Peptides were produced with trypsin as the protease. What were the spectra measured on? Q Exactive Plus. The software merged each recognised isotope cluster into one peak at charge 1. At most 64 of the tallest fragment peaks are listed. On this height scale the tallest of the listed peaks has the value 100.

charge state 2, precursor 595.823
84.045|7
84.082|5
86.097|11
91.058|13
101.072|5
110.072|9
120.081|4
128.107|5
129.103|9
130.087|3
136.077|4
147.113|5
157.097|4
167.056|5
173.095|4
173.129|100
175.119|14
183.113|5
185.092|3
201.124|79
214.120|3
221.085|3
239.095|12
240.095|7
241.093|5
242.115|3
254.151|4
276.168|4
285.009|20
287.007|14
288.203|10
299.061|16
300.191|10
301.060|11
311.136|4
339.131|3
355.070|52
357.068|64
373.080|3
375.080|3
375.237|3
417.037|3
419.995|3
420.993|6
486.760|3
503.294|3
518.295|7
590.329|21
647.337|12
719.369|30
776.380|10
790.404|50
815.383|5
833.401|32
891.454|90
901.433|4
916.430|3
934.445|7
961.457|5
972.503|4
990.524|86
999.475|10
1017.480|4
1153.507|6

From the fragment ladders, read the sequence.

The precursor, m/z 595.823 with charge state 2+, has neutral mass 1189.631 Da.

Reading from the C-terminal end, the y series starts at water plus a proton (19.018):
y1 175.119: +156.101 = R
y2 276.168: +101.049 = T
y3 375.237: +99.069 = V
y4 503.294: +128.057 = Q
y5 590.329: +87.035 = S
y6 719.369: +129.040 = E
y7 790.404: +71.035 = A
y8 891.454: +101.050 = T
y9 990.524: +99.070 = V
From the last y ion up to MH+: 200.11 = possibly L/I + S, or T + V (order not shown)

b series, N-terminal residue first, counted from a proton (1.007):
b2 201.124: +200.117 = possibly L/I + S, or T + V (order not shown)
b3 300.191: +99.067 = V

Together the steps give <gap 200.117>VTAESQVTR, with each open stretch written as its mass.

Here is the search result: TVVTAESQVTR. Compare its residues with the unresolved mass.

Gap 200.117 -> TV (200.116)
Whole peptide: calculated 1189.630 Da, measured 1189.631.

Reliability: very strong
Assigned peaks:
m/z 84.045: immonium E-H2O
m/z 101.072: immonium Q
m/z 173.129: a2
m/z 175.119: y1
m/z 183.113: b2-H2O
m/z 201.124: b2
m/z 276.168: y2
m/z 300.191: b3
m/z 375.237: y3
m/z 486.760: y9-H2O^2+
m/z 503.294: y4
m/z 590.329: y5
m/z 719.369: y6
m/z 790.404: y7
m/z 891.454: y8
m/z 972.503: y9-H2O
m/z 990.524: y9